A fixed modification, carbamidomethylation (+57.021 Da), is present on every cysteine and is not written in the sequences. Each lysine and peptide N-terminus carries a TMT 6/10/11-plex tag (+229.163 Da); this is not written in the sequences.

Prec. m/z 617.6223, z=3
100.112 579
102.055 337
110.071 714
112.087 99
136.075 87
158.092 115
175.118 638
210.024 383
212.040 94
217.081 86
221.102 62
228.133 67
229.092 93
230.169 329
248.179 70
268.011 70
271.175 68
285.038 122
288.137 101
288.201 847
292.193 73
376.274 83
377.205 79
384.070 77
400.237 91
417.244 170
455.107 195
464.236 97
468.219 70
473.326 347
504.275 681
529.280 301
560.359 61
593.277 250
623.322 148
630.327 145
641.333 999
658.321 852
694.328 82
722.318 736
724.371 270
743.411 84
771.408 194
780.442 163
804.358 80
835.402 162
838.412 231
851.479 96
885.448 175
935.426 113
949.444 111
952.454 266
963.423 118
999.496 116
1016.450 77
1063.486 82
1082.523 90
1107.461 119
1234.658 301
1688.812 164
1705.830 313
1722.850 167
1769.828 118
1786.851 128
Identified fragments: 641.333 = y5, 658.321 = b4-CH4SO, 288.201 = y2, 722.318 = b4, 110.071 = imm. H, 504.275 = y4, 175.118 = y1, 102.055 = imm. E, 230.169 = whole tag, 529.280 = b3-CH4SO, 724.371 = y6-CH4SO, 952.454 = y8-CH4SO, 593.277 = b3, 838.412 = y7-CH4SO, 771.408 = b5-CH4SO, 885.448 = b6-CH4SO, 417.244 = y3, 835.402 = b5, 623.322 = y5-H2O, 158.092 = y1-NH3, 949.444 = b6, 112.087 = imm. R-NH3, 464.236 = b2, 229.092 = internal NN, 400.237 = b2-CH4SO, 217.081 = internal SE, 1063.486 = b7, 694.328 = a4, 377.205 = b1, 1016.450 = y8, 271.175 = y2-NH3, 228.133 = internal IN
Proposed sequence: M(+15.99)SEEINNM(+15.99)HSELR
Reliability: 99%
Close rivals: none
PTMs: oxidation on M1 and oxidation on M8; Elemental formula: C71[13C]4H124N21[15N]O28S2; Theoretical neutral mass: 1849.8501 Da; Precursor error: -2.7 ppm; Intensity explained: 66%; Bonds covered: 12 of 12; Protein: Uncharacterized protein (NEMVEDRAFT_v1g70038, A7S7J2); Residues: 57-69; Taxon: Nematostella vectensis

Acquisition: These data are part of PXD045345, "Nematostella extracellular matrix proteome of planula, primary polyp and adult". Material from Nematostella vectensis was analysed. Conditions of this sample: material: decellularized mesoglea (extracellular matrix). Protease used: trypsin. What were the spectra measured on? Q Exactive.